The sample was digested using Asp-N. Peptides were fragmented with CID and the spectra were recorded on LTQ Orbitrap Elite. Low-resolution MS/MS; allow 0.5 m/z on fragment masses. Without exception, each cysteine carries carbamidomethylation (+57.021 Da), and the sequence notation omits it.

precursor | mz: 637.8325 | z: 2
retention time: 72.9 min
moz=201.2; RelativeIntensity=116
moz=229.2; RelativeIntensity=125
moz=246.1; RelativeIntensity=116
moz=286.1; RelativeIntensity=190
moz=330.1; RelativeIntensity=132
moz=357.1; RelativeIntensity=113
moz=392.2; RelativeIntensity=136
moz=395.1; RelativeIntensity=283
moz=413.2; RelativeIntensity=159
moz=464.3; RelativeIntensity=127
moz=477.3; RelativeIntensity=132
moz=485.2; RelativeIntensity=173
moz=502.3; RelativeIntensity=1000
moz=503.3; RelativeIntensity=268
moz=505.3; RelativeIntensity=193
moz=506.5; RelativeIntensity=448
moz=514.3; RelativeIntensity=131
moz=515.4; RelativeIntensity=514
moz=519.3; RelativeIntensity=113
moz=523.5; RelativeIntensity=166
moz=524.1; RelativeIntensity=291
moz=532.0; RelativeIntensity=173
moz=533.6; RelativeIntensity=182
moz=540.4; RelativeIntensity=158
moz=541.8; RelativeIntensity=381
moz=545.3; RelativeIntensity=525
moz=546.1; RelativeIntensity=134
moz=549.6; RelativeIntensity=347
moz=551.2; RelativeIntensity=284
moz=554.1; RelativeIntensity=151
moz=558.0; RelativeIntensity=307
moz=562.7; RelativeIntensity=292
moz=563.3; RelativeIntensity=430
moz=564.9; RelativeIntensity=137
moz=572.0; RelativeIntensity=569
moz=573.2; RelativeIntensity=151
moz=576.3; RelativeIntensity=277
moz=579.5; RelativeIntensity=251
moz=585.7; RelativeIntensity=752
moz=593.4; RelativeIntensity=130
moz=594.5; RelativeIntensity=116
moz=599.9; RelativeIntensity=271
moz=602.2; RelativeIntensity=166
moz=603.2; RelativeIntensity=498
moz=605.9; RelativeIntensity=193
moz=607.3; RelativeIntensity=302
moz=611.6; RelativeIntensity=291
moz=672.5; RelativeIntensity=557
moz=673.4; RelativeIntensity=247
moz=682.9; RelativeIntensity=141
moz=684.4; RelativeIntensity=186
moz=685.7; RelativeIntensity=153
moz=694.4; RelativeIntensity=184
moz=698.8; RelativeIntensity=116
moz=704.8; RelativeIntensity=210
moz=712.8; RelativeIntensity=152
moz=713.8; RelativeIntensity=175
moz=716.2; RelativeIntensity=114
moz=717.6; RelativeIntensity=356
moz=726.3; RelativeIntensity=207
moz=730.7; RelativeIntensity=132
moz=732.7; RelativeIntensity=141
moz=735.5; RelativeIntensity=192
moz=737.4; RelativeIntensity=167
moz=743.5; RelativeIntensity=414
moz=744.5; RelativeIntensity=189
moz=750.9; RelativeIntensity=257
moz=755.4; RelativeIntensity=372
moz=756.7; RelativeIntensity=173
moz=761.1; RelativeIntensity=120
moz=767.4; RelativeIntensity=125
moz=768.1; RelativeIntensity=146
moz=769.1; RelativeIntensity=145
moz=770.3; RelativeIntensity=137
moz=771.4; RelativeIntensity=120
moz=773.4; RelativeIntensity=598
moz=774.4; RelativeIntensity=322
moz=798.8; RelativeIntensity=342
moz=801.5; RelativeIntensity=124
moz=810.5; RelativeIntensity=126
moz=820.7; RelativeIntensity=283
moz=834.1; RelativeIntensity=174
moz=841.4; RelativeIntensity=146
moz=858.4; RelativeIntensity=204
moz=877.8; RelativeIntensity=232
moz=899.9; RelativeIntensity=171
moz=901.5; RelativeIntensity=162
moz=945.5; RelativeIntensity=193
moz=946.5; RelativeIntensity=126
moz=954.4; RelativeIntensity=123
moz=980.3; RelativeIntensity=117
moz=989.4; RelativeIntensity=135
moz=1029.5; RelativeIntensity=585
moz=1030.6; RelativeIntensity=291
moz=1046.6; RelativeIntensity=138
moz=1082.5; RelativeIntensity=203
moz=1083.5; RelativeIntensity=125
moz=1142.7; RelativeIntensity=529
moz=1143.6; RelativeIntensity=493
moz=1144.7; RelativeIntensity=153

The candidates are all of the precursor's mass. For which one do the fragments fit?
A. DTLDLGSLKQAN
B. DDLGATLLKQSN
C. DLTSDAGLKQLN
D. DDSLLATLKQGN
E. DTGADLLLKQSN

Answer: C (DLTSDAGLKQLN).

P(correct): 99%
What each peak is: y2 246.1; y4 502.3; y6 672.5; y7 743.5; y8 858.4; y9 945.5; y10 1046.6; b2 229.2; b3 330.1; b6 603.2; b8 773.4; b9 901.5; b10 1029.5; b10++ 515.4; b11 1142.7; b11++ 572.0; y8-NH3 841.4; b5-H2O 514.3; b8-H2O 755.4; a2 201.2; y4 isotope 503.3; y6 isotope 673.4; y7 isotope 744.5; b8 isotope 774.4; y9 isotope 946.5; b10 isotope 1030.6